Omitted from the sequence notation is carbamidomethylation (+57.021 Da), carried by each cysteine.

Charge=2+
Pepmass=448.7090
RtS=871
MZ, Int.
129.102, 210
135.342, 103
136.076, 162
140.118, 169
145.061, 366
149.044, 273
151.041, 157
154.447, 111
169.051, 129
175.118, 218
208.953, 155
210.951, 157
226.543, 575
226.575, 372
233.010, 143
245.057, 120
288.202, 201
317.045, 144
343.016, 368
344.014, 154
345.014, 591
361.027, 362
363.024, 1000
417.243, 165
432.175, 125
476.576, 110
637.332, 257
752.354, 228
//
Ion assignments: 175.118 y1 +R, 288.202 y2 +I, 417.243 y3 +E, 637.332 y5 +GY, 752.354 y6 +D, 145.061 b2 +SG, 136.076 Y immonium
Suggested sequence: SGDGYEIR
Assignment confidence: 99%
Alternatives: -
PTMs: none
Elemental formula: C37H57N11O15
Theoretical neutral mass: 895.4036 Da
Mass error: -0.1 ppm
Share of listed intensity explained: 22%
Backbone bonds with an ion: 5 of 7
Measured neutral mass: 895.403 Da

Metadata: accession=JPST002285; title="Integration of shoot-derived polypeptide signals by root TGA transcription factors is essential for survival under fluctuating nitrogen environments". Derived from Arabidopsis thaliana. The protein sample was treated with trypsin for digestion. Spectra from Orbitrap Exploris 480, fragmentation method HCD.